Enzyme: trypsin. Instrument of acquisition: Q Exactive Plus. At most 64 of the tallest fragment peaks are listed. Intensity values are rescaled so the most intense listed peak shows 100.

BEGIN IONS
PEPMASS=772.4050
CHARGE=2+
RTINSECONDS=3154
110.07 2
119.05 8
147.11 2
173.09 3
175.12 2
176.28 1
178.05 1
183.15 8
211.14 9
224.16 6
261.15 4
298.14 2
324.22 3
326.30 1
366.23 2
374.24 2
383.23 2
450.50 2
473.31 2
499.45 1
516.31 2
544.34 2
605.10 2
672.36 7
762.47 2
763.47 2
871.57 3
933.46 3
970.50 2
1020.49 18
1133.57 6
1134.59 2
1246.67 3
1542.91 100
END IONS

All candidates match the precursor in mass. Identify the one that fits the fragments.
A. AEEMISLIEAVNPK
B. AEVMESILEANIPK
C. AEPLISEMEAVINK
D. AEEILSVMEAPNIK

C; AEPLISEMEAVINK. The number of matched b and y ions is 2 for A, 2 for B, 11 for C and 3 for D.

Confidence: very strong, 99%
Peak identities: y9 at 1020.49 | y12²⁺ at 672.36 | y10 at 1133.57 | y2 at 261.15 | a2 at 173.09 | y8 at 933.46 | int(PLI) at 324.22 | y11 at 1246.67 | y1 at 147.11 | b3 at 298.14 | y3 at 374.24 | y4 at 473.31 | y5 at 544.34